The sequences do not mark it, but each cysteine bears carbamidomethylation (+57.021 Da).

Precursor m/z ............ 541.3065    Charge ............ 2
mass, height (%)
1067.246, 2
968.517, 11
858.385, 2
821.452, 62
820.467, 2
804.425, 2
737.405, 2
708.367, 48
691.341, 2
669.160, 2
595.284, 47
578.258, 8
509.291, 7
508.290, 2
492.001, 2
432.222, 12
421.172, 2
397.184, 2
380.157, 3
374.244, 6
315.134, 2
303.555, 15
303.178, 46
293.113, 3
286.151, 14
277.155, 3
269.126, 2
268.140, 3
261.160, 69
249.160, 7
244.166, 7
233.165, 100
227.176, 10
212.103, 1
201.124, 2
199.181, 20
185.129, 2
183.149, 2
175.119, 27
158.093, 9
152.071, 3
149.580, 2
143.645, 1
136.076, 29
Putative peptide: LFLIYEQR
Assignment confidence: firm
Other possibilities: nothing close
Modified residues: none
Chemical formula: C52H80N12O13
Calculated monoisotopic mass: 1080.5968 Da
Precursor mass error: +1.5 ppm
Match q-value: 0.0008
Protein: Serpin family D member 1 (SERPIND1, F7BM31)
Species: Equus caballus
Termini: one end was not made by the enzyme
Peaks accounted for:
136.076: immonium Y
158.093: y1-NH3+
175.119: y1+
199.181: internal-LI-CO
227.176: internal-LI
233.165: a2+
249.160: internal-IY-CO
261.160: b2+
277.155: internal-IY
286.151: y2-NH3+
293.113: internal-YE
303.178: y2+
374.244: b3+
421.172: internal-YEQ
432.222: y3+
578.258: y4-NH3+
595.284: y4+
691.341: y5-NH3+
708.367: y5+
804.425: y6-NH3+
821.452: y6+
968.517: y7+

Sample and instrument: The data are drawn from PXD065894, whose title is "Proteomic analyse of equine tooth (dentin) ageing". organism=Equus caballus. Recorded for this sample: material: dentin. Peptides were generated by digestion with trypsin. Instrument = Q Exactive HF.